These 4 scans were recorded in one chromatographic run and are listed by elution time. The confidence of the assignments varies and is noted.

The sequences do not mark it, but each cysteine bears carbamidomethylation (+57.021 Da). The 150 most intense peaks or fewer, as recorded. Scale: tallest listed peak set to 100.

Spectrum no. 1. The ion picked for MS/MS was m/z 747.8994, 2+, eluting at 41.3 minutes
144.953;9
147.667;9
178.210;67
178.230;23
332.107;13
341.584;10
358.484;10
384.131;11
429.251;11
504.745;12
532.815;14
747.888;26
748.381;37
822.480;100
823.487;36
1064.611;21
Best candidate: EDSVK[GG]PGAHLTVK, probability 0.90
Molecular formula: C64H107N19O22
Source protein: Heterogeneous nuclear ribonucleoprotein A3 (HNRNPA3, P51991)
Location: 114-126
Protein's organism: Homo sapiens
Annotated peaks:
332.11,b3
532.82,y9++
822.48,y8
823.49,y8 M+1
1064.61,y9

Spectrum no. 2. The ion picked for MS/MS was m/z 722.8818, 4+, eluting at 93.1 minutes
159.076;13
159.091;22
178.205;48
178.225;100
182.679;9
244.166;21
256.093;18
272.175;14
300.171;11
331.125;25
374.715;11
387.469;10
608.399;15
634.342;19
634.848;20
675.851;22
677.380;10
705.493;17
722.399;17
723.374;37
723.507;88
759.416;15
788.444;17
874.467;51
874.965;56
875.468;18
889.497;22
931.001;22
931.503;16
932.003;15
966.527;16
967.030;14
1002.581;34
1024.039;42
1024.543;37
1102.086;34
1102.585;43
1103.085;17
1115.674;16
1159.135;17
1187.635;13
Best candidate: GTDLWLGVDALGLNIYEK[GG]DDKLTPK, probability 0.50 or GTDLWLGVDALGLNIYEKDDK[GG]LTPK, probability 0.40
Source protein: Ezrin (EZR, P15311)
Location: 213-237
Protein's organism: Homo sapiens
Annotated peaks (first sequence):
159.08,b2
159.09,imm. W
244.17,y2
256.09,b3-H2O
675.85,y10++
874.47,y14++
874.97,y14++ M+1
875.47,y14++ M+2
931.00,y15++
931.50,y15++ M+1
932.00,y15++ M+2
966.53,y16++
967.03,y16++ M+1
1024.04,y17++
1024.54,y17++ M+1
1102.09,y19++
1102.59,y19++ M+1
1103.09,y19++ M+2
1187.64,y9

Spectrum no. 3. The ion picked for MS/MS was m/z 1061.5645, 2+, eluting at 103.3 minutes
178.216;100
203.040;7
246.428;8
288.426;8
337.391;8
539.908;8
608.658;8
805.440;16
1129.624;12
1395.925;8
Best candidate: FK[GG]LDLDFPNLPYLLDGK, probability 0.60
Annotated peaks:
805.44,y7
1129.62,y10

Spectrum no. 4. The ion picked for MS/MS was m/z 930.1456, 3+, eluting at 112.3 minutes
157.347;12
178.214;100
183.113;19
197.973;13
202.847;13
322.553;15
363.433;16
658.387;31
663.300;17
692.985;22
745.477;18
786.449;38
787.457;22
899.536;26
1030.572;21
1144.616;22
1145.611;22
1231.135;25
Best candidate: VTEPYNDLVK[GG]EELNMIQGALELR, probability 0.60
Annotated peaks:
183.11,b2-H2O
658.39,y6
786.45,y7
787.46,y7 M+1
899.54,y8
1030.57,y9
1144.62,y10
1145.61,y10 M+1

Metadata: Organism: Homo sapiens. The peptides come from proteins digested with trypsin. Fragment spectra were generated by HCD and measured on Orbitrap Fusion Lumos.